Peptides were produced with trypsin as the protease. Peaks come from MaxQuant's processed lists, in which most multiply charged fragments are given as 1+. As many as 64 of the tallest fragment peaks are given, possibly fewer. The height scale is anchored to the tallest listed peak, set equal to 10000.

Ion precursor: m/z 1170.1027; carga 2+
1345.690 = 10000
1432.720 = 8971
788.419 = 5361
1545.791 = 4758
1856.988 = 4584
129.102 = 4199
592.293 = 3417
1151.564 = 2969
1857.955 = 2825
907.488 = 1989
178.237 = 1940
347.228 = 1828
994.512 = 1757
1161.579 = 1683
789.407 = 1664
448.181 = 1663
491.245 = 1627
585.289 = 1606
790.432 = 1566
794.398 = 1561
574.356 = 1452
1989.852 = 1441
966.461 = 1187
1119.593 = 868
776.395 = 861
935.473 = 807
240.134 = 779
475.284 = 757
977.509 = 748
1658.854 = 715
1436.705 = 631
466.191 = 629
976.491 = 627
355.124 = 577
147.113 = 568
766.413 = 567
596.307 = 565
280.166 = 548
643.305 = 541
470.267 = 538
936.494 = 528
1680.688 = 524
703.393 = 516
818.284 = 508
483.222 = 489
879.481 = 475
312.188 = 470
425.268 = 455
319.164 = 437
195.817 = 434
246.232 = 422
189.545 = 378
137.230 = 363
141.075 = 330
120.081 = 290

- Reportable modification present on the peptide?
  The answer is yes: cyclisation to pyroglutamate on the N-terminus.

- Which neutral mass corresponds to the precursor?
  The expression (m/z − 1.00728) × 2 evaluates to 2338.191 Da.

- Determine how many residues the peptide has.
  21 residues in total.

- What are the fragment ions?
  y1 +K at 147.113, y3 +SI at 347.228, y4 +Q at 475.284, y5 +V at 574.356, y6 +E at 703.393, y7 +S at 790.432, y10 +SEI at 1119.593, y12 +PE at 1345.690, y13 +S at 1432.720, y14 +L at 1545.791, y15 +I at 1658.854, y17 +PT at 1856.988, b3 +(-17.03)-QNE at 355.124, b4 +K at 483.222, b7 +PTI at 794.398, b8 +L at 907.488, b9 +S at 994.512, b13 at 1436.705, y1-H2O at 129.102, b4-NH3 at 466.191, b7-H2O at 776.395, b9-H2O at 976.491, b9-NH3 at 977.509, a7 at 766.413, p-NH3++ at 1161.579

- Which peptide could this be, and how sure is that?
  (-17.03)-QNEKPTILSPESEISEVQSIK [99%]